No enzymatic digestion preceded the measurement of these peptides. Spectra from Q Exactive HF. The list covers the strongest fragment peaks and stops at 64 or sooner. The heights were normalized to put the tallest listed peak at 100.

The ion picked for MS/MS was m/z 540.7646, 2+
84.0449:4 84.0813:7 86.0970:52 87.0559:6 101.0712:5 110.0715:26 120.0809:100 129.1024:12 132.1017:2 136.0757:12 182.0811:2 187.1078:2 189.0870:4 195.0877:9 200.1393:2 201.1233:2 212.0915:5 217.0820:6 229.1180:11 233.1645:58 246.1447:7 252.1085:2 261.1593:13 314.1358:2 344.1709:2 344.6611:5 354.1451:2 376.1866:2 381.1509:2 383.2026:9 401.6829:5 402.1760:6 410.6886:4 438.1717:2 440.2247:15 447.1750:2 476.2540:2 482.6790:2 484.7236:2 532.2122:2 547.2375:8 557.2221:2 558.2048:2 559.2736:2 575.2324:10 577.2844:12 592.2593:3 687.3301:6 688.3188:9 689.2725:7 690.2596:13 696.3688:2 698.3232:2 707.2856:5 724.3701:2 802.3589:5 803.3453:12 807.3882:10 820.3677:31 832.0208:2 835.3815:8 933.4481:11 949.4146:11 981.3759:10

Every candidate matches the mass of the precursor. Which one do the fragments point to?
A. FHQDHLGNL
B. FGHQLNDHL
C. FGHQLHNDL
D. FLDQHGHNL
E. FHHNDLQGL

D, i.e. FLDQHGHNL. Matched b and y ion counts: 5 for A, 3 for B, 3 for C, 12 for D and 3 for E.

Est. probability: 99%
Fragment matches: 84.0449 is immonium Q-NH3 | 86.0970 is immonium L/I | 87.0559 is immonium N | 101.0712 is immonium Q | 110.0715 is immonium H | 120.0809 is immonium F | 132.1017 is y1 | 195.0877 is HG internal | 229.1180 is y2-NH3 | 233.1645 is a2 | 246.1447 is y2 | 252.1085 is HN internal | 261.1593 is b2 | 344.6611 is y6-NH3++ | 376.1866 is b3 | 381.1509 is DQH internal | 383.2026 is y3 | 401.6829 is y7-H2O++ | 402.1760 is y7-NH3++ | 410.6886 is y7++ | 438.1717 is DQHG internal | 440.2247 is y4 | 577.2844 is y5 | 688.3188 is y6-NH3 | 698.3232 is b6 | 802.3589 is y7-H2O | 803.3453 is y7-NH3 | 807.3882 is a7 | 820.3677 is y7 | 835.3815 is b7 | 933.4481 is y8